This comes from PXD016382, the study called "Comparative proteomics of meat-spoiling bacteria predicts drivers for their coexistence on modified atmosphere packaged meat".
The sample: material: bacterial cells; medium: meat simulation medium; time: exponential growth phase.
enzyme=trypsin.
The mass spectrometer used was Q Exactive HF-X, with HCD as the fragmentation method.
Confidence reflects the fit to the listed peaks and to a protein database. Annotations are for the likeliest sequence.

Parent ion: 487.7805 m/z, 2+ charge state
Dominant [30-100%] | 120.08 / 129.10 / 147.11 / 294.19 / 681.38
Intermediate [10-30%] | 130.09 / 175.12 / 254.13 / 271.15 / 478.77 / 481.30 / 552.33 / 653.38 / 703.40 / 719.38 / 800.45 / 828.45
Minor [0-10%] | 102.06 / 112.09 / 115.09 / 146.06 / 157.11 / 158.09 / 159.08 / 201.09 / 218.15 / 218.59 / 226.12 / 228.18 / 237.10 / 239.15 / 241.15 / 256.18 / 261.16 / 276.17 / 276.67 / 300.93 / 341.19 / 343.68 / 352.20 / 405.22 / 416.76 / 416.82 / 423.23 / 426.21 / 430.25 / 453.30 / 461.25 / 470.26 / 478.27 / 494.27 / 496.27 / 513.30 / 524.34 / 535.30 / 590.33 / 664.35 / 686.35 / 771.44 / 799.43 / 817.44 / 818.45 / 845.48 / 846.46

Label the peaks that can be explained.
- 147.11: y1 +K
- 294.19: y2 +F
- 423.23: y3 +E
- 494.27: y4 +A
- 719.38: y6 +PQ
- 818.45: y7 +V
- 256.18: b2 +RV
- 481.30: b4 +PQ
- 241.15: b4^2
- 552.33: b5 +A
- 276.67: b5^2
- 681.38: b6 +E
- 341.19: b6^2
- 828.45: b7 +F
- 129.10: y1-18
- 130.09: y1-17
- 276.17: y2-18
- 405.22: y3-18
- 800.45: y7-18
- 239.15: b2-17
- 535.30: b5-17
- 664.35: b6-17
- 228.18: a2
- 453.30: a4
- 524.34: a5
- 653.38: a6
- 201.09: internal AE
- 226.12: internal PQ
- 102.06: imm(E)
- 112.09: imm(R-17)
- 120.08: imm(F)

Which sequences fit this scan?
RVPQAEFK (confidence 99%)

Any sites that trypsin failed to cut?
Yes: after R1 (1 in all).

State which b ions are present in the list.
b2, b4, b5, b6 and b7.

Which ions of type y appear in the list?
y1, y2, y3, y4, y6 and y7.